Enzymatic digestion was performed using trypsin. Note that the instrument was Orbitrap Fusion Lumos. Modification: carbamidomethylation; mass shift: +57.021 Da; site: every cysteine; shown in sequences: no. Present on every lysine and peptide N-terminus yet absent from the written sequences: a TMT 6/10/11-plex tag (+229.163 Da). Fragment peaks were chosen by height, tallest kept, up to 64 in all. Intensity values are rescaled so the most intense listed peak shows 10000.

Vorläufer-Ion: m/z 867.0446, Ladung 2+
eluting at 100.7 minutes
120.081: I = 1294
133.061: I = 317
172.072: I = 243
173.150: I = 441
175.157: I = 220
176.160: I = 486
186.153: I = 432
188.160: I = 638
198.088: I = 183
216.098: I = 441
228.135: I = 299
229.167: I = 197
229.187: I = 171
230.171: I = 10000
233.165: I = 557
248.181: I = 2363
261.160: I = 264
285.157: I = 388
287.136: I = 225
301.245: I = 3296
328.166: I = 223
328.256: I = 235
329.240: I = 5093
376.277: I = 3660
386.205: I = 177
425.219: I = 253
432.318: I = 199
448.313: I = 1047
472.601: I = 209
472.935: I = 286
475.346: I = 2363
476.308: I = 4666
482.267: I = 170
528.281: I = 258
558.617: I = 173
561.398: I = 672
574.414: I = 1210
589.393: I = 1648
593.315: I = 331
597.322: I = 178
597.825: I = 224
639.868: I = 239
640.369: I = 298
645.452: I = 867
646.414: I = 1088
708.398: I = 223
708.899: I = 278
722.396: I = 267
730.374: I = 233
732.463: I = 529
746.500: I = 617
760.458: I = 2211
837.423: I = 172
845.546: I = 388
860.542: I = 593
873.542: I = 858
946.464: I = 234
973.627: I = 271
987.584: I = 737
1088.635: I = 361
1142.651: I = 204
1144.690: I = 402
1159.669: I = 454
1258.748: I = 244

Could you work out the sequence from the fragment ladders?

A precursor at m/z 867.0446 with charge 2+ means a neutral mass of 1732.075 Da.

y ions, from the C-terminus, starting at water plus a proton (19.018):
y1 376.277: +357.259 = K(+229.16)
y2 475.346: +99.069 = V
y3 574.414: +99.068 = V
y4 645.452: +71.038 = A
y5 746.500: +101.048 = T
y6 860.542: +114.042 = N
y7 973.627: +113.085 = L/I
y9 1144.690: +171.063 = a gap (could be G + N, in either order)
Subtract the last y ion from the whole peptide (MH+): 588.39 = a stretch of undetermined residues

From a start of one proton (1.007), the b ions read from the N-terminal end:
b1 329.240: +328.233 = V with the terminal +229.16
b2 476.308: +147.068 = F
b3 589.393: +113.085 = L/I
b4 646.414: +57.021 = G
b5 760.458: +114.044 = N
b6 873.542: +113.084 = L/I
b7 987.584: +114.042 = N
b8 1088.635: +101.051 = T
b9 1159.669: +71.034 = A
b10 1258.748: +99.079 = V
(MH+ - H2O) less the final b ion: 456.32 = a gap (could be K(+229.16) + V, in either order)

Match: VFIGNLNTAVVK, calculated mass 1732.065 Da. The steps do not tell L from I, so the letters chosen there are not shown by the ladders.

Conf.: high
Marked peaks: 120.081 [imm F], 172.072 [internal-GN], 198.088 [internal-NT-H2O], 216.098 [internal-NT], 228.135 [internal-NL], 230.171 [intact tag], 233.165 [internal-FI-CO], 261.160 [internal-FI], 285.157 [internal-IGN], 287.136 [internal-NTA], 301.245 [a1], 329.240 [b1], 376.277 [y1], 386.205 [internal-NTAV], 448.313 [a2], 475.346 [y2], 476.308 [b2], 561.398 [a3], 574.414 [y3], 589.393 [b3], 645.452 [y4], 646.414 [b4], 732.463 [a5], 746.500 [y5], 760.458 [b5], 845.546 [a6], 860.542 [y6], 873.542 [b6], 973.627 [y7], 987.584 [b7], 1088.635 [b8], 1142.651 [b9-NH3], 1144.690 [y9], 1159.669 [b9], 1258.748 [b10]